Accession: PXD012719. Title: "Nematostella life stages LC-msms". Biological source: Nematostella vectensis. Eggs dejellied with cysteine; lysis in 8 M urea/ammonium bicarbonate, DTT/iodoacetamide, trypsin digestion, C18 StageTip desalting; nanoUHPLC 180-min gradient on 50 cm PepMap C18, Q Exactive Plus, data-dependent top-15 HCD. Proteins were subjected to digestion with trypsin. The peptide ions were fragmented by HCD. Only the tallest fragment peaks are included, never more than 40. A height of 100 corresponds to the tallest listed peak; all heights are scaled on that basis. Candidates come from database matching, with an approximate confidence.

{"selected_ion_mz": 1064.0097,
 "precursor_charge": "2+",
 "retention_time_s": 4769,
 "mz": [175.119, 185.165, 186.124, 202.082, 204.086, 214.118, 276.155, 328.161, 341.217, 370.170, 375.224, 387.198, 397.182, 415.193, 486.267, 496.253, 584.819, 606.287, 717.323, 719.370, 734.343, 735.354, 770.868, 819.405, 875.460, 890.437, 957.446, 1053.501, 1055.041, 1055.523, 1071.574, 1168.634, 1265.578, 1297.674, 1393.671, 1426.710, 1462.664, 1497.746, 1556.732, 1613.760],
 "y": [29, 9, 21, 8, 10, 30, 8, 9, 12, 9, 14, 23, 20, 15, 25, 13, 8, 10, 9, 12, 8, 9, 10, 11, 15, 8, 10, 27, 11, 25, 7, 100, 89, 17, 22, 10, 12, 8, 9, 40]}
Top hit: NVNSVGYKPDYAGFEVPDR (confidence 0.99)
Modified residues: none
Calculated monoisotopic mass: 2126.0069 Da
From protein: Hypoxanthine phosphoribosyltransferase (NEMVEDRAFT_v1g131270, A7STM7)
Position in protein: 158-176
Protein's organism: Nematostella vectensis
Residues the ladder does not order: N1-V2, P9-D10, G13-E15, P17-D18
Fragment annotation:
  175.12 y(1)+
  387.20 y(3)+
  486.27 y(4)+
  819.41 y(7)+
  890.44 y(8)+
  1053.50 y(9)+
  1265.58 y(11)+
  1393.67 y(12)+
  1556.73 y(13)+
  1613.76 y(14)+
  957.45 y(17)++
  214.12 b(2)+
  328.16 b(3)+
  415.19 b(4)+
  734.34 b(7)+
  370.17 y(3)-NH3+
  397.18 b(4)-H2O+
  496.25 b(5)-H2O+
  717.32 b(7)-NH3+
  186.12 a(2)+
  202.08 internal-NS